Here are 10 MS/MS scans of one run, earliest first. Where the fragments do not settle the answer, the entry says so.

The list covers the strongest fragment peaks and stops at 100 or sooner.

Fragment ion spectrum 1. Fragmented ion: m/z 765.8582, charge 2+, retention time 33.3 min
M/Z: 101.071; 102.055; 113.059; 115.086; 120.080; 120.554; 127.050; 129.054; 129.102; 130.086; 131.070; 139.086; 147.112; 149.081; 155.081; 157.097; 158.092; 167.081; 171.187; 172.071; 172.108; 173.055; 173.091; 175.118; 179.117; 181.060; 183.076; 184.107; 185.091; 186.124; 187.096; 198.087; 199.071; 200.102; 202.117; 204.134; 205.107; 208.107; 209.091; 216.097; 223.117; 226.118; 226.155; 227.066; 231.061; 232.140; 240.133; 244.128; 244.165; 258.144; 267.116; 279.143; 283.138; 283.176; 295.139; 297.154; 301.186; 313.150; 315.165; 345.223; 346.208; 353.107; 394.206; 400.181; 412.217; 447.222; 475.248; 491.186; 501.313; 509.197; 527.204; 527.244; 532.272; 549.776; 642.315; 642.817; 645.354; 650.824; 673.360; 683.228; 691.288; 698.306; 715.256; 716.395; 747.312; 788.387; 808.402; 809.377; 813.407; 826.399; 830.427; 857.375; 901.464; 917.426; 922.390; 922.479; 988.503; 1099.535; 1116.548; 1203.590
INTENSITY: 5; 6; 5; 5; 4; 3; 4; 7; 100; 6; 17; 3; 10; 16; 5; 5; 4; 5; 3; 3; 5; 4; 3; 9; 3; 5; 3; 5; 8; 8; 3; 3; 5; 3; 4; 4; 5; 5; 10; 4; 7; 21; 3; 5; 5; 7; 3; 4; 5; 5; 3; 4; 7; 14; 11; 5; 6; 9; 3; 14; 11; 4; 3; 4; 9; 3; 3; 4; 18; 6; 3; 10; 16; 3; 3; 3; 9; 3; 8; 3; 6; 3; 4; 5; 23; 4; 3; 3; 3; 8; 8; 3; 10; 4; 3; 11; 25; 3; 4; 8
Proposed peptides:
1. DDPSQSANALGEAQK: 75%
Annotated peaks:
imm Q 101.071
imm E 102.055
y1-H2O 129.102
y1-NH3 130.086
y1 147.112
b2 231.061
y2-NH3 258.144
y3 346.208
y4 475.248
y5 532.272
y11-H2O++ 549.776
y13-NH3++ 642.315
y13-NH3++ M+1 642.817
y6 645.354
y13++ 650.824
y7 716.395
y8-NH3 813.407
y8 830.427
y9 901.464
y10 988.503
y11-NH3 1099.535
y11 1116.548
y12 1203.590

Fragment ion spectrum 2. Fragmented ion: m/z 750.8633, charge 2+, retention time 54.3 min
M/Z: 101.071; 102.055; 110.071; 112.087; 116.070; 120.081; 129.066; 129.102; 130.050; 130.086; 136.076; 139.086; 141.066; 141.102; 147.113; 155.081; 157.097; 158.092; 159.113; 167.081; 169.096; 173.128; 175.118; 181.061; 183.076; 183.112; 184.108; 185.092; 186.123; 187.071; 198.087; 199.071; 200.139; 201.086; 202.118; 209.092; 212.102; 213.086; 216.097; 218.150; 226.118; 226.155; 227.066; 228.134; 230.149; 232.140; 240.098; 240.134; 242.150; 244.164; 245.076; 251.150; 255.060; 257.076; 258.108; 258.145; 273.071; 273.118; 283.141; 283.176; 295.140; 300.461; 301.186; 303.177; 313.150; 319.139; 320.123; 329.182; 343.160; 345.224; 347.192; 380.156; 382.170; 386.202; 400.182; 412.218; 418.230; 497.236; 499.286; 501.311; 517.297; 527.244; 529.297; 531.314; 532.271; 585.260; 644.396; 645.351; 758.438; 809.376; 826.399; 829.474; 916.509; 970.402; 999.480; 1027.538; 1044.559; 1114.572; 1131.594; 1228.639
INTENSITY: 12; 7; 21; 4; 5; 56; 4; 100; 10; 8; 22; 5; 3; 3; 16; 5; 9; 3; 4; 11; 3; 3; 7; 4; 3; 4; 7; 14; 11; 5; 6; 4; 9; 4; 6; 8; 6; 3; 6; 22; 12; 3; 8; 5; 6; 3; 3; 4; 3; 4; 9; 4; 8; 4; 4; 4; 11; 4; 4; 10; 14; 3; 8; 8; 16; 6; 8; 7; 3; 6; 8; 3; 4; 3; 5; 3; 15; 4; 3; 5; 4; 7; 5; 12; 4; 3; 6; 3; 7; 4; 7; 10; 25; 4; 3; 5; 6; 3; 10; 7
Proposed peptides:
1. [Acetyl]-DDPSQSANLLAEAK: 80%
Annotated peaks:
imm Q 101.071
imm E 102.055
y1-H2O 129.102
a1 130.050
y1-NH3 130.086
y1 147.113
y2-H2O 200.139
y2 218.150
a2 245.076
b2-H2O 255.060
b2 273.071
SAN internal 273.118
PSQ-H2O internal 295.140
PSQ internal 313.150
y3-H2O 329.182
y3 347.192
SANL internal 386.202
PSQS internal 400.182
y4 418.230
y5 531.314
PSQSAN internal 585.260
y6 644.396
y7 758.438
y8 829.474
y9 916.509
b9 970.402
y10-NH3 1027.538
y10 1044.559
y11-NH3 1114.572
y11 1131.594
y12 1228.639

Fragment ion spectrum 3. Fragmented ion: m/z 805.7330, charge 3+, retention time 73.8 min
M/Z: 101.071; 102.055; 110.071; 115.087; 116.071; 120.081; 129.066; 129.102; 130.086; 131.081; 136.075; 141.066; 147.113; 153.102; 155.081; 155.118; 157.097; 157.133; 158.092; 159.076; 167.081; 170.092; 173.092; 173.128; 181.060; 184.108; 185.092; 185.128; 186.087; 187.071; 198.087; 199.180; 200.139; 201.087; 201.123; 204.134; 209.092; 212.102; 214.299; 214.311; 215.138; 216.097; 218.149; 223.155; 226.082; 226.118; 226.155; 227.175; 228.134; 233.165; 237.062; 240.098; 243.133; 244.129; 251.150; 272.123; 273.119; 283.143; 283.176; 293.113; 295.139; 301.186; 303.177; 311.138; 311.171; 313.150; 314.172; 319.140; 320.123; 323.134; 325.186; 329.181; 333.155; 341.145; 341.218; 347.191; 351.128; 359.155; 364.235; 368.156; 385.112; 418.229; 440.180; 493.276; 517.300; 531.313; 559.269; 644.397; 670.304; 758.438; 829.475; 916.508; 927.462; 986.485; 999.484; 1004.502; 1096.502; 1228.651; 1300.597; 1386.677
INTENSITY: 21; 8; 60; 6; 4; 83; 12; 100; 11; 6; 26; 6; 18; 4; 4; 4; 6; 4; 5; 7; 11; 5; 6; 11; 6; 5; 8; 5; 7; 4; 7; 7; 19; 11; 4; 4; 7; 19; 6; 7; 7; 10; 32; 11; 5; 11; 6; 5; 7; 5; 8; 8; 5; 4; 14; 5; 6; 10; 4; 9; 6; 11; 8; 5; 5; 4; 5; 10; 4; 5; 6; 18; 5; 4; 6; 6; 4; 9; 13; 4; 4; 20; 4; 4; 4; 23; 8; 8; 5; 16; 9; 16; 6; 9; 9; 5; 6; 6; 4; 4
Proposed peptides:
1. TTLQQDPSAHVYWES[Formyl]LIAEAK: 25%
2. TTLQQDPS[Formyl]AHVYWESLIAEAK: 15%
Annotated peaks (top candidate):
imm Q 101.071
imm E 102.055
imm H 110.071
y1-H2O 129.102
y1-NH3 130.086
imm Y 136.075
y1 147.113
b2-H2O 185.092
y2-H2O 200.139
y2-NH3 201.123
y2 218.149
AEA internal 272.123
IAE internal 314.172
y3-H2O 329.181
QDP internal 341.145
y3 347.191
y4 418.229
y5 531.313
y6 644.397
b6-NH3 670.304
b17++ 999.484

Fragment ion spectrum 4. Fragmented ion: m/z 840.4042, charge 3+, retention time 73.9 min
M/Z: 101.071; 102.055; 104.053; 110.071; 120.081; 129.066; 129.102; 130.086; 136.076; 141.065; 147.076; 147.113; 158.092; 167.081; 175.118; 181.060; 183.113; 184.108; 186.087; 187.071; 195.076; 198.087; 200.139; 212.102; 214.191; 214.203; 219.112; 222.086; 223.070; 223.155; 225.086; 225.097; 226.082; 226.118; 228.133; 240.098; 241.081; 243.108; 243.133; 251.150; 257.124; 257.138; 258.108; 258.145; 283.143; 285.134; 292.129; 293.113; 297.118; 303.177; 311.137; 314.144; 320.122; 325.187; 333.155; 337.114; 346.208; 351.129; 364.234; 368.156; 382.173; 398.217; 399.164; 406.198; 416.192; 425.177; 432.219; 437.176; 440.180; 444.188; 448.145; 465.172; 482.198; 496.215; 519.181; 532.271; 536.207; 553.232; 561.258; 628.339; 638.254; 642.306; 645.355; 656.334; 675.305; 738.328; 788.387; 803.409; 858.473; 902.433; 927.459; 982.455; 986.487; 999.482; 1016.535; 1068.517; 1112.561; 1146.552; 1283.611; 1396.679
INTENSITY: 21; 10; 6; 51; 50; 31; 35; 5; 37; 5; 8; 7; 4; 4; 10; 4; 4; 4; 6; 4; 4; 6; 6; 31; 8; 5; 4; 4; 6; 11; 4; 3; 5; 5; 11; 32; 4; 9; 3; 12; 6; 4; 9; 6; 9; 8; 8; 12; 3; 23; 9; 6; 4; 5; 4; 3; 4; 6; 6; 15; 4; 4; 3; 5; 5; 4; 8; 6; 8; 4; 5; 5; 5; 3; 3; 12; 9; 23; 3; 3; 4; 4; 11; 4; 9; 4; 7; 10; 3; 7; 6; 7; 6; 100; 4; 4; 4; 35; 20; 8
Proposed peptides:
1. EQQNAFYEILHFPNLNEEQR: 75%
Annotated peaks:
imm Q 101.071
a1 102.055
imm H 110.071
imm F 120.081
imm Y 136.076
y1-NH3 158.092
y1 175.118
PN-CO internal 184.108
NA internal 186.087
NL-CO internal 200.139
PN internal 212.102
AF internal 219.112
LH-CO internal 223.155
NL internal 228.133
b2-H2O 240.098
b2-NH3 241.081
QN internal 243.108
EI internal 243.133
LH internal 251.150
QQ internal 257.124
HF-CO internal 257.138
b2 258.108
FY-CO internal 283.143
HF internal 285.134
YE internal 293.113
y2 303.177
FY internal 311.137
QNA internal 314.144
PNL internal 325.187
NAF internal 333.155
ILH internal 364.234
b3-H2O 368.156
AFY internal 382.173
LHF internal 398.217
YEI internal 406.198
y3 432.219
FYE internal 440.180
b4-H2O 482.198
NAFY internal 496.215
b5-H2O 553.232
y4 561.258
y10++ 642.306
y5 675.305
y6 788.387
y7 902.433
y8-NH3 982.455
y8 999.482
y9 1146.552
y10 1283.611

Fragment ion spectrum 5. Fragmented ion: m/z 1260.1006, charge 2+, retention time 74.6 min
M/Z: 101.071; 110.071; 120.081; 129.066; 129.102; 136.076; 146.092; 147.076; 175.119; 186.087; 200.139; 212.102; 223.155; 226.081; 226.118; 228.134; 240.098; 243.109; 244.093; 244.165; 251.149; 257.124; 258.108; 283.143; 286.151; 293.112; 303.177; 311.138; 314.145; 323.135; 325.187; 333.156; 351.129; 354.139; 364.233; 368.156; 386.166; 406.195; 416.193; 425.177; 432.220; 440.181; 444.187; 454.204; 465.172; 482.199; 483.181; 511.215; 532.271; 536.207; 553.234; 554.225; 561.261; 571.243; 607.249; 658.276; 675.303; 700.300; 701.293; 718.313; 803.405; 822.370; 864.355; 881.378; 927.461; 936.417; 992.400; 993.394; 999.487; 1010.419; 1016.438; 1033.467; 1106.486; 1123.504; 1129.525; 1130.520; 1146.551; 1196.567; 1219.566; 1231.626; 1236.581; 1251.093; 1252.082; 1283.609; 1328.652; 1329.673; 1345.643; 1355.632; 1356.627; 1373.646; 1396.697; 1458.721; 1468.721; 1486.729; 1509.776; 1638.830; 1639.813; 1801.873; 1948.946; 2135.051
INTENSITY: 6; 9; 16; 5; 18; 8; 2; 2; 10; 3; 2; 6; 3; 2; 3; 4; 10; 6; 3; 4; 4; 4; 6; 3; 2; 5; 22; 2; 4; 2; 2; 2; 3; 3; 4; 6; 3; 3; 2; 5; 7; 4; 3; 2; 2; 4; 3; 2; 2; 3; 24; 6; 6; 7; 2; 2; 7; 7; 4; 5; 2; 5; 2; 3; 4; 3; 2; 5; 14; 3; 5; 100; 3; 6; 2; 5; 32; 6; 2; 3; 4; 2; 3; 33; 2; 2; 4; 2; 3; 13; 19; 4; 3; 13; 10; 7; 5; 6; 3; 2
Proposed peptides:
1. EQQNAFYEILHLPNFNEEQR: 75%
Annotated peaks:
imm Q 101.071
imm H 110.071
imm F 120.081
imm Y 136.076
y1 175.119
NA internal 186.087
PN internal 212.102
LH-CO internal 223.155
NE-H2O internal 226.081
b2-H2O 240.098
QN internal 243.109
NE internal 244.093
LH internal 251.149
QQ internal 257.124
b2 258.108
FY-CO internal 283.143
y2-NH3 286.151
YE internal 293.112
y2 303.177
FY internal 311.138
QNA internal 314.145
LPN internal 325.187
NAF internal 333.156
ILH internal 364.233
b3-H2O 368.156
b3 386.166
YEI internal 406.195
y3 432.220
FYE internal 440.181
b4-H2O 482.199
b4-NH3 483.181
AFYE internal 511.215
b5-H2O 553.234
b5-NH3 554.225
y4 561.261
b5 571.243
y5-NH3 658.276
y5 675.303
b6-H2O 700.300
b6-NH3 701.293
b6 718.313
y6 822.370
b7-NH3 864.355
b7 881.378
y7 936.417
b8-H2O 992.400
b8-NH3 993.394
b8 1010.419
y8-NH3 1016.438
y8 1033.467
b9-NH3 1106.486
b9 1123.504
y9-NH3 1129.525
y9 1146.551
b10-NH3 1219.566
b10 1236.581
precursor-H2O++ 1251.093
y10 1283.609
a11 1345.643
b11-H2O 1355.632
b11-NH3 1356.627
b11 1373.646
y11 1396.697
b12-H2O 1468.721
b12 1486.729
y12 1509.776
y13 1638.830
y14 1801.873
y15 1948.946

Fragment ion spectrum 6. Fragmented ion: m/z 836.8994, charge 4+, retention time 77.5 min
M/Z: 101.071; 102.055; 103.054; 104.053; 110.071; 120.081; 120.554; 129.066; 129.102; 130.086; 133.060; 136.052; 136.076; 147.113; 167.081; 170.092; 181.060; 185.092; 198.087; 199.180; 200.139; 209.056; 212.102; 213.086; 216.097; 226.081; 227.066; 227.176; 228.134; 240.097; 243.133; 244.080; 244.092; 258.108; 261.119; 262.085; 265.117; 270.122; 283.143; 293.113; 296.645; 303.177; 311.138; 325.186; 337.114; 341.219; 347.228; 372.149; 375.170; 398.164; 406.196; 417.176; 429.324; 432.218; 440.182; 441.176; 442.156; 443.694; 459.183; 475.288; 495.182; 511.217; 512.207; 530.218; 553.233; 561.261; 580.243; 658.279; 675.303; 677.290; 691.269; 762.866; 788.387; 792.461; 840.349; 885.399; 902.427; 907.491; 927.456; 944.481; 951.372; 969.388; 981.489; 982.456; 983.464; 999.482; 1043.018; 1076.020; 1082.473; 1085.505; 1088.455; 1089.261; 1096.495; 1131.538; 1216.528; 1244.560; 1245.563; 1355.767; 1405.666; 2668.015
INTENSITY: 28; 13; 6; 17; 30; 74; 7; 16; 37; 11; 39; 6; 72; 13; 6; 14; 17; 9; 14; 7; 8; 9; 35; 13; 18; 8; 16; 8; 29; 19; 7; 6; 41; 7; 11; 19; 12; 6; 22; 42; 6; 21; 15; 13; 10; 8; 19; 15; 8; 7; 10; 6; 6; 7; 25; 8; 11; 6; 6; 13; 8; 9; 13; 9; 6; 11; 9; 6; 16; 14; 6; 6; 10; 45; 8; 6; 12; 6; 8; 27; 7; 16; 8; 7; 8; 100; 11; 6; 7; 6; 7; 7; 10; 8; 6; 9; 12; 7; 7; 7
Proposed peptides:
1. DQQSAFYEILNM[Oxidation]PNLNEEQRN[Deamidated]GFIQSLK isolated at M+1: 45%
2. DQQSAFYEILN[Deamidated]M[Oxidation]PNLNEEQRN[Deamidated]GFIQSLK: 40%
From protein: Immunoglobulin G-binding protein A (spa, P38507)
Annotated peaks (top candidate):
imm Q 101.071
imm E 102.055
imm M 104.053
imm F 120.081
y1-H2O 129.102
y1-NH3 130.086
imm Y 136.076
y1 147.113
a2 216.097
b2-H2O 226.081
b2-NH3 227.066
b2 244.092
PNL internal 325.186
ILN internal 341.219
y3 347.228
b3 372.149
LNM[Oxidation] internal 375.170
YEI internal 406.196
FYE internal 440.182
b4-H2O 441.176
b4-NH3 442.156
b4 459.183
y4 475.288
AFYE internal 511.217
b5-H2O 512.207
b5 530.218
b6 677.290
y7 792.461
b7 840.349
y8 907.491
y16++ 944.481
b8-H2O 951.372
b8 969.388
b9 1082.473

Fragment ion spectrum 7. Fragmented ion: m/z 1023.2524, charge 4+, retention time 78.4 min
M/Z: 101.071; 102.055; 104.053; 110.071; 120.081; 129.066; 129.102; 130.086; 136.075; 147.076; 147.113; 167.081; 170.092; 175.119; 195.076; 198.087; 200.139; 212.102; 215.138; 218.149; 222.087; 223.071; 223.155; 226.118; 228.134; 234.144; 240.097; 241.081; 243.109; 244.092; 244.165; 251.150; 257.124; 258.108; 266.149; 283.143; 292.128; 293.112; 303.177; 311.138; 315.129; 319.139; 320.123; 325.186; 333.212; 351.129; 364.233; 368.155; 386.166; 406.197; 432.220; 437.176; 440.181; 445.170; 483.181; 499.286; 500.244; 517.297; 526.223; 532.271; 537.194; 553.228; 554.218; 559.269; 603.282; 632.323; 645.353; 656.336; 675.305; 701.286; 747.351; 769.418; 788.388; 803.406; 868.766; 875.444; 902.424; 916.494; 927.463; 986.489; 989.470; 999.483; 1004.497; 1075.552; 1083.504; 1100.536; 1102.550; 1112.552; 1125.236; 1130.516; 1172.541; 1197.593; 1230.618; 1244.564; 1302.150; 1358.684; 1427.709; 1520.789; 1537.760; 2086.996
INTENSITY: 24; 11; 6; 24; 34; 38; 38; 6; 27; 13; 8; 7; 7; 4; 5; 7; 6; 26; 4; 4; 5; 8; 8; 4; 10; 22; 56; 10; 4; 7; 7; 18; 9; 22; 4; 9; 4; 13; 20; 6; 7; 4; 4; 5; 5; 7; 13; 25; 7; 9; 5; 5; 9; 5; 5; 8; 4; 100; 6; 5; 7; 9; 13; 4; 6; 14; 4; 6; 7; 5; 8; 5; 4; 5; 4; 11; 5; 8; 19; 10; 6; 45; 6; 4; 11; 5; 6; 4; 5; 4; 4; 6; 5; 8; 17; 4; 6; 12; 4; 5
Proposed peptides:
1. EQQN[Deamidated]AFYEILHLPNLTEEQRN[Deamidated]GFIQSLKDDPSVSK: 70%
2. EQQN[Deamidated]AFYEILHLPN[Deamidated]LTEEQRNGFIQSLKDDPSVSK: 10%
Annotated peaks (top candidate):
imm Q 101.071
a1 102.055
imm H 110.071
imm F 120.081
y1-H2O 129.102
y1-NH3 130.086
imm Y 136.075
y1 147.113
NL-CO internal 200.139
PN internal 212.102
LT internal 215.138
LH-CO internal 223.155
NL internal 228.134
y2 234.144
b2-H2O 240.097
b2-NH3 241.081
QN[Deamidated] internal 244.092
LH internal 251.150
QQ internal 257.124
b2 258.108
FY-CO internal 283.143
YE internal 293.112
FY internal 311.138
QN[Deamidated]A internal 315.129
N[Deamidated]GF internal 320.123
LPN internal 325.186
y3 333.212
ILH internal 364.233
b3-H2O 368.155
b3 386.166
YEI internal 406.197
FYE internal 440.181
b4-H2O 483.181
y5-H2O 499.286
y5 517.297
b5-H2O 554.218
y6 632.323
b6-H2O 701.286
y7 747.351
y8 875.444
y10 1075.552
y23++ 1302.150
y24++ 1358.684
y14 1520.789

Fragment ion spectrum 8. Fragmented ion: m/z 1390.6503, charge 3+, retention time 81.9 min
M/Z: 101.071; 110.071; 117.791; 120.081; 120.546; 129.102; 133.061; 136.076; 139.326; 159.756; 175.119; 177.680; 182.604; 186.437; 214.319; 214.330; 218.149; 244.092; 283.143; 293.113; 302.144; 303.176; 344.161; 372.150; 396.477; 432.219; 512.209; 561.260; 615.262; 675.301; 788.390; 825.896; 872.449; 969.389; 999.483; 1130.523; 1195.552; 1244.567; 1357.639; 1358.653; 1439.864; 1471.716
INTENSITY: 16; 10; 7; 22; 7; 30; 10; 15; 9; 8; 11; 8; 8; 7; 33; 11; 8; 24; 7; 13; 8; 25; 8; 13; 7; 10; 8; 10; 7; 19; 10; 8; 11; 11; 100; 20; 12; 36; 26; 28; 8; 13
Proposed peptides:
1. LNESQAP[Oxidation]KADNNFNKEQQNAFYEILNMPNLNEEQR isolated at M+3: 45%
2. LN[Deamidated]ESQAPKADNNFNKEQQNAFYEILNM[Oxidation]PNLNEEQR isolated at M+2: 10%
3. LNESQAPKADNNFNKEQQN[Deamidated]AFYEILNM[Oxidation]PNLNEEQR isolated at M+2: 5%
4. LNESQAPKADNNFN[Deamidated]KEQQNAFYEILNM[Oxidation]PNLNEEQR isolated at M+2: 5%
Annotated peaks (top candidate):
imm Q 101.071
imm F 120.081
imm Y 136.076
y1 175.119
NE internal 244.092
YE internal 293.113
y2 303.176
y3 432.219
y4 561.260
y5 675.301
y6 788.390
y8 999.483
y9 1130.523
y10 1244.567
y11 1357.639
y11 M+1 1358.653

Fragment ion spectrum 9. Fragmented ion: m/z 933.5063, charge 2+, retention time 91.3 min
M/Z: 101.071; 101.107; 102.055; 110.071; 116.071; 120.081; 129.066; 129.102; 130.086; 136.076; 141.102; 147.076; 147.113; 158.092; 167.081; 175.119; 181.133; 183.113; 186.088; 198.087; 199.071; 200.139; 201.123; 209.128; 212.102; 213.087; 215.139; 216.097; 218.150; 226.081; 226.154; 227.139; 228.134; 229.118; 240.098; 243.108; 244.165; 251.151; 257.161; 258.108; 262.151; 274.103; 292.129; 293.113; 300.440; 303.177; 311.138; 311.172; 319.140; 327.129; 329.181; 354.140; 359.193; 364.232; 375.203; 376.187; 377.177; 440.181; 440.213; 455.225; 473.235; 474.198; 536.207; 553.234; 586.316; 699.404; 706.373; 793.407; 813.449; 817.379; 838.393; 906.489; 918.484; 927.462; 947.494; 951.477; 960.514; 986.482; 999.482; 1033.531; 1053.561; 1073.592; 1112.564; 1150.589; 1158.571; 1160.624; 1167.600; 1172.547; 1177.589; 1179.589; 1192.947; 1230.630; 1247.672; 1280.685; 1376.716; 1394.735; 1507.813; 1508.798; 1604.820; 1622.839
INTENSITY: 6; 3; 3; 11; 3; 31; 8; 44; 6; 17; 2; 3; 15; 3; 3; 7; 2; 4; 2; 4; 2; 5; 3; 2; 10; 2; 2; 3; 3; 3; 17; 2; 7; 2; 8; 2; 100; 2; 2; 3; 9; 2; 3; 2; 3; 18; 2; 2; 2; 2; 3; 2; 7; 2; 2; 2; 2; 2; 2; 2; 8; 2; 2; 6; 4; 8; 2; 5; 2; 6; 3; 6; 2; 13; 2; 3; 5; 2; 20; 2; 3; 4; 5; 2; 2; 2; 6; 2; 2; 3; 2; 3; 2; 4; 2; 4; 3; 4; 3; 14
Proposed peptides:
1. QSIPN[Deamidated]VLQ[Deamidated]GEVARLDPK: 60%
Annotated peaks:
a1 101.071
imm K 101.107
imm E 102.055
y1-H2O 129.102
y1-NH3 130.086
y1 147.113
b2-H2O 198.087
b2-NH3 199.071
b2 216.097
y2-H2O 226.154
y2-NH3 227.139
y2 244.165
b3-H2O 311.172
b3 329.181
y3 359.193
b13-H2O 1376.716
b13 1394.735
b14 1507.813
b15-H2O 1604.820
b15 1622.839

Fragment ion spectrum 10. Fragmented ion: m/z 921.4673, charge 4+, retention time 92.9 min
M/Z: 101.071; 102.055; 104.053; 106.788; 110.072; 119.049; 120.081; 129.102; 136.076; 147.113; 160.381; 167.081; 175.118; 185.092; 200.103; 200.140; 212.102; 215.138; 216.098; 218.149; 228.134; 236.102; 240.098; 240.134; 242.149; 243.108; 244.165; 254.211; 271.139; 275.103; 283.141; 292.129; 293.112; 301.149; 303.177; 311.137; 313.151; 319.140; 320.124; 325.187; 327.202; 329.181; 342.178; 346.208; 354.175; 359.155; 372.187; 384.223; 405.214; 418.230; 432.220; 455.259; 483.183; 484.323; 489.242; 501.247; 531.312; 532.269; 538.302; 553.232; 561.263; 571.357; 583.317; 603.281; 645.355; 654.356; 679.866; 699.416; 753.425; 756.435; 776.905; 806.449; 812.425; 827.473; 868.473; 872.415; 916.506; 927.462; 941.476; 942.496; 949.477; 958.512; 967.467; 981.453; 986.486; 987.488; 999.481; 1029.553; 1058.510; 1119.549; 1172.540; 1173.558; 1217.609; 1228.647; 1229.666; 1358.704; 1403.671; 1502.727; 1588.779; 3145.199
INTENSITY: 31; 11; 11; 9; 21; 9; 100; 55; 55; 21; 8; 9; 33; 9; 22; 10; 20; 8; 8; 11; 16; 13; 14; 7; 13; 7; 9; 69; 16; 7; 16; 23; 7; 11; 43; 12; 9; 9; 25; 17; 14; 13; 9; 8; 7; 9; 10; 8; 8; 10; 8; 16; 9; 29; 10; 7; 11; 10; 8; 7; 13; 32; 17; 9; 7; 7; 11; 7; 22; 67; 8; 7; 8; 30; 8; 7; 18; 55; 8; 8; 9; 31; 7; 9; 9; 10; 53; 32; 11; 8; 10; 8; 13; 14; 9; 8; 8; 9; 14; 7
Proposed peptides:
1. AQAALQAVN[Deamidated]SVQSGN[Deamidated]LALAASAAAVDAGMAMAGQSPVLR: 25%
2. AQAALQAVN[Deamidated]SVQSGNLALAASAAAVDAGMAMAGQSPVLR isolated at M+1: 25%
3. AQAALQAVNSVQ[Deamidated]SGN[Deamidated]LALAASAAAVDAGMAMAGQSPVLR: 15%
4. AQAALQAVN[Deamidated]SVQ[Deamidated]SGNLALAASAAAVDAGMAMAGQSPVLR: 15%
Annotated peaks (top candidate):
imm Q 101.071
imm M 104.053
y1 175.118
b2 200.103
AAV internal 242.149
b3 271.139
AASA internal 301.149
QSP internal 313.151
ALAA internal 327.202
b4 342.178
VQSG internal 372.187
QAAL internal 384.223
b5 455.259
y4 484.323
y5 571.357
b6 583.317
b7 654.356
y6 699.416
b8 753.425
y7 756.435
y8 827.473
y9-NH3 941.476
y9 958.512
y10 1029.553
y12 1217.609
y14 1403.671
y15 1502.727

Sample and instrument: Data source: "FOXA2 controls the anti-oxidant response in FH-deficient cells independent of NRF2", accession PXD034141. The biological material was derived from Mus musculus. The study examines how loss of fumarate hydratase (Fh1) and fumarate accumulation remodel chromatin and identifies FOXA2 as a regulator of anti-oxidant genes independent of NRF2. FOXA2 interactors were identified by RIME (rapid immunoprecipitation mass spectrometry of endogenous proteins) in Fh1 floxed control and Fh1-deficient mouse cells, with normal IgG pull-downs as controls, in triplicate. Proteolytic enzyme: trypsin. MS instrument: Q Exactive HF | fragmentation: HCD.